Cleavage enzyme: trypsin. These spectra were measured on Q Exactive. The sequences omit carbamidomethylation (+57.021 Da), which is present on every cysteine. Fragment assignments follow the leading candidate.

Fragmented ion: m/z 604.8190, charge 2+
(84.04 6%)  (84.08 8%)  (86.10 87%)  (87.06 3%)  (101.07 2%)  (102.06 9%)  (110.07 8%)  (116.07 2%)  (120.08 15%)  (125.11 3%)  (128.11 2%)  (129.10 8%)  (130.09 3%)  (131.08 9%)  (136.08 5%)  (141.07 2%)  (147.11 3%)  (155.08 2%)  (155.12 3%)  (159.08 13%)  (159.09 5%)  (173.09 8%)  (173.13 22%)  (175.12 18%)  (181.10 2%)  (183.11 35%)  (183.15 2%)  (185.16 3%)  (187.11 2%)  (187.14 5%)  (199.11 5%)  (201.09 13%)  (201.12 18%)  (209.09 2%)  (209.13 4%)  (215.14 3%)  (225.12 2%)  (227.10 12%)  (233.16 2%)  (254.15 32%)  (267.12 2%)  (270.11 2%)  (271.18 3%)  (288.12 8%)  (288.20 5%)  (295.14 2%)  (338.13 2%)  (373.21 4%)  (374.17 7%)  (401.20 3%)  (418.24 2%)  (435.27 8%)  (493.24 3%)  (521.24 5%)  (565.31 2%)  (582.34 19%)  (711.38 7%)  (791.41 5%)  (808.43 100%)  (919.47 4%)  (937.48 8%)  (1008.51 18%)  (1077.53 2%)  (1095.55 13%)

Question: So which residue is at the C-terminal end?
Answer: R, that is, arginine.

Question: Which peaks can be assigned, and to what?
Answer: 175.12 (y(1) +R), 288.20 (y(2) +I), 435.27 (y(3) +F), 582.34 (y(4) +F), 711.38 (y(5) +E), 808.43 (y(6) +P), 937.48 (y(7) +E), 1008.51 (y(8) +A), 1095.55 (y(9) +S), 201.12 (b(2) +LS), 401.20 (b(4) +AE), 271.18 (y(2)-NH3), 418.24 (y(3)-NH3), 565.31 (y(4)-NH3), 791.41 (y(6)-NH3), 919.47 (y(7)-H2O), 1077.53 (y(9)-H2O), 183.11 (b(2)-H2O), 254.15 (b(3)-H2O), 173.13 (a(2)), 373.21 (a(4)), 131.08 (int(SA-CO)), 141.07 (int(SA-H2O)), 159.08 (int(SA)), 173.09 (int(AE-CO)), 199.11 (int(EP-CO)), 201.09 (int(AE)), 209.09 (int(EP-H2O)), 227.10 (int(EP)), 270.11 (int(SAE-H2O)), 288.12 (int(SAE)), 295.14 (int(FF)), 374.17 (int(PEF)), 521.24 (int(PEFF)), 84.04 (E-H2O immonium), 86.10 (L/I immonium), 102.06 (E immonium), 120.08 (F immonium)

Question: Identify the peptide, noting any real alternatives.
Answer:
* LSAEPEFFIR - 99%

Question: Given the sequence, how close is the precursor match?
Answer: Using the theoretical m/z of 604.8191, one obtains an error of -0.2 ppm.

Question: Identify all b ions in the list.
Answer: b2 and b4.

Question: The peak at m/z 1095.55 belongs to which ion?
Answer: m/z 1095.55: y(9), the last 9 residues (SAEPEFFIR), charge 1+.